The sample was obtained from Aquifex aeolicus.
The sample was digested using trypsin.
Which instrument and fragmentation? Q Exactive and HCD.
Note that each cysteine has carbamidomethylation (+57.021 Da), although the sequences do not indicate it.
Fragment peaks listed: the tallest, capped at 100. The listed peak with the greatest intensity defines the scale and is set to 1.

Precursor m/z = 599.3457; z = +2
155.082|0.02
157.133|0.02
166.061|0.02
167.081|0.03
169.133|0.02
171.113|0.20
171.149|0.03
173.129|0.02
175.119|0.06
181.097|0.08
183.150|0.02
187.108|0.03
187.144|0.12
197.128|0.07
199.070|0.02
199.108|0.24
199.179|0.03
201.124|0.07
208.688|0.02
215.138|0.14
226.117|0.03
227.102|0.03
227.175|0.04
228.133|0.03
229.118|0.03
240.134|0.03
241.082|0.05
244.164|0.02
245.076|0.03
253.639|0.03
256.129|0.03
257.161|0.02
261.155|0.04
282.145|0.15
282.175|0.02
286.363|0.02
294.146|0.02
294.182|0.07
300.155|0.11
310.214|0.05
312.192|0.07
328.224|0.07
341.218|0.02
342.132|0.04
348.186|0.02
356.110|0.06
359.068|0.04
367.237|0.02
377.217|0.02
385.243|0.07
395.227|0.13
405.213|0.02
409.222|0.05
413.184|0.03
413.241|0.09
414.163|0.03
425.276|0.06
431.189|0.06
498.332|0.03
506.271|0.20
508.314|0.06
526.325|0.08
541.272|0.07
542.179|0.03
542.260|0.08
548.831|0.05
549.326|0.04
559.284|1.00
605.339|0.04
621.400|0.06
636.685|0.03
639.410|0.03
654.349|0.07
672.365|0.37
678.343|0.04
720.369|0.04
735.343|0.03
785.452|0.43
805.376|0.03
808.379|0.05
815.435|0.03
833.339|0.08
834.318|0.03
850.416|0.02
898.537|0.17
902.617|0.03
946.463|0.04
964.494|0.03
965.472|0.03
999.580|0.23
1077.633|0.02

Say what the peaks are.
mz,ion
261.155,y2 +NK
348.186,y3 +S
405.213,y4 +G
559.284,y6 +PG
672.365,y7 +L
785.452,y8 +L
898.537,y9 +I
999.580,y10 +T
548.831,y11^2 +P
199.108,b2 +TP
300.155,b3 +T
413.241,b4 +I
526.325,b5 +L
639.410,b6 +L
541.272,y6-H2O
542.260,y6-NH3
654.349,y7-H2O
181.097,b2-H2O
282.145,b3-H2O
395.227,b4-H2O
508.314,b5-H2O
621.400,b6-H2O
171.113,a2
385.243,a4
498.332,a5
155.082,int PG
187.144,int TI-CO
197.128,int TI-H2O
199.179,int IL-CO
215.138,int TI
227.175,int IL
294.182,int PTI-H2O
310.214,int TIL-H2O
312.192,int PTI
328.224,int TIL
425.276,int PTIL

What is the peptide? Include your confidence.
{"TPTILLPGGSNK": "99%"}
Likely also present: EGDEEKYPEDVPFSR [z=3] - y1 175.119, y3 409.222, y4 506.271, y5 605.339, y6 720.369, y8 946.463